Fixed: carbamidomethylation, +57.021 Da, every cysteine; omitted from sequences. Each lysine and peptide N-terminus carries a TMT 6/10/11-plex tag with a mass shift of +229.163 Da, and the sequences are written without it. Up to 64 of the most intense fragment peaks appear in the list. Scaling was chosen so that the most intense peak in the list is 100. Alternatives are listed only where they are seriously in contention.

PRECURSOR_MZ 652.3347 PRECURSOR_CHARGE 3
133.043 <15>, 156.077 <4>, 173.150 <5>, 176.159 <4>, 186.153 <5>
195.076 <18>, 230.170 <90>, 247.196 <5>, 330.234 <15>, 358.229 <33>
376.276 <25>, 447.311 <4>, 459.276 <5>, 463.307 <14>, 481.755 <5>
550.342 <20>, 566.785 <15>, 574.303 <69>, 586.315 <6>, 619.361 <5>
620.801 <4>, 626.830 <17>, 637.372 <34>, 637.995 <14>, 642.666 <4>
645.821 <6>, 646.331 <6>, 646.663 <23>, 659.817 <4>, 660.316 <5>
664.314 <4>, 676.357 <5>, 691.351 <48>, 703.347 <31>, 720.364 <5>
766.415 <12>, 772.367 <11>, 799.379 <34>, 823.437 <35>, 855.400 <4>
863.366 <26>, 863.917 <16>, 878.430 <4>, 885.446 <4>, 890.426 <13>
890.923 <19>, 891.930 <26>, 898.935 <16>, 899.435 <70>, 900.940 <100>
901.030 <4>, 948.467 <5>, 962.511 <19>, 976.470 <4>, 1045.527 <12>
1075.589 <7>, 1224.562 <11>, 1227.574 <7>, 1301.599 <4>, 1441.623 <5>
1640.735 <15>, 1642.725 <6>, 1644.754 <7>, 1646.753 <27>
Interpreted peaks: 376.276 y1+ +K, 463.307 y2+ +S, 550.342 y3+ +S, 637.372 y4+ +S, 766.415 y5+ +E, 823.437 y6+ +G, 626.830 y9++ +CIR, 691.351 y10++ +E, 358.229 b1+ +Q, 459.276 b2+ +T, 574.303 b3+ +D, 703.347 b4+ +E, 976.470 b6+ +CI, 566.785 b7++ +R, 659.817 b9++ +GE, 619.361 y4-H2O+, 962.511 y7-NH3+, 481.755 y7-NH3++, 1075.589 y8-NH3+, 1301.599 b9-NH3+, 330.234 a1+, 948.467 a6+, 646.331 p-H2O+++, 646.663 p-NH3+++, 133.043 immonium C(cam), 230.170 intact tag, 660.316 b9++ isotope
Shortlist:
#1 QTDECIRGESSSK, 99%
Mods: only the fixed ones
Formula: C73[13C]8H137N21[15N]2O30S
Theoretical neutral mass: 1953.9831 Da
Mass error: -0.4 ppm
Matched intensity: 51%
Cleavages seen: 11 of 12
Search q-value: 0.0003
Measured neutral mass: 1953.982 Da

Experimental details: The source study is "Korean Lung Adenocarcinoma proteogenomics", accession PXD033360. The sample analysed here came from Homo sapiens. Conditions of this sample: material: lung tissue; clinical group: never-smoker lung adenocarcinoma without EGFR or ALK alteration; extract: tryptic peptides, high-pH reversed-phase fraction, global proteome; fraction: 18. Proteolytic enzyme: trypsin. MS2 spectra: HCD, acquired on Q Exactive.